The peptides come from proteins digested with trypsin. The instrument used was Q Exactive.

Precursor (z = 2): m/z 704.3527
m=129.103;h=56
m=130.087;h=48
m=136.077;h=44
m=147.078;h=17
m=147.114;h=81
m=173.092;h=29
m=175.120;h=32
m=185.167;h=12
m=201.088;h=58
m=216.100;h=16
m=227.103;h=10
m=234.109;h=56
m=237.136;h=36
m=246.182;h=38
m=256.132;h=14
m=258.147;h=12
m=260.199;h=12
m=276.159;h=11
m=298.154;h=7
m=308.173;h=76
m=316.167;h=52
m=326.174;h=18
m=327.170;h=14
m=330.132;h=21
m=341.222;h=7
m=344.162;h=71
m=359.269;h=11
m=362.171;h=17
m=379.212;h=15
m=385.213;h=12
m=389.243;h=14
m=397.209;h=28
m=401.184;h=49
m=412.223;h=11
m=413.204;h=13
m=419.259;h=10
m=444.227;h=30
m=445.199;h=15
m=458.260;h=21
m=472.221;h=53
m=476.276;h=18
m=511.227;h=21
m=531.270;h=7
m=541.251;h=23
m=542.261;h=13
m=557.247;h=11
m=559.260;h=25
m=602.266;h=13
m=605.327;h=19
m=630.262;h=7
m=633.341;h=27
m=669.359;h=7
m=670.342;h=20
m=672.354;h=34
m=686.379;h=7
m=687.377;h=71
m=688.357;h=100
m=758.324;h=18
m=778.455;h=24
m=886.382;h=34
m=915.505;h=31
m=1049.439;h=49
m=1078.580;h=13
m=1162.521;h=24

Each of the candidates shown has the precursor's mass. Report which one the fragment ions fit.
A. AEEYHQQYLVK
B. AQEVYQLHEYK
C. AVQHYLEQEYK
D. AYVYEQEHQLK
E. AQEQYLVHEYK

A, AEEYHQQYLVK. Count of matched b and y ions: 14 for A, 1 for B, 1 for C, 2 for D and 1 for E.

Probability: 0.99
Fragment ions: 147.114 y1 +K, 246.182 y2 +V, 359.269 y3 +L, 778.455 y6 +QQY, 915.505 y7 +H, 458.260 y7^2+, 1078.580 y8 +Y, 201.088 b2 +AE, 330.132 b3 +E, 630.262 b5 +YH, 758.324 b6 +Q, 886.382 b7 +Q, 1049.439 b8 +Y, 1162.521 b9 +L, 129.103 y1-18, 130.087 y1-17, 531.270 y8-17^2+, 173.092 a2, 602.266 a5, 136.077 immonium Y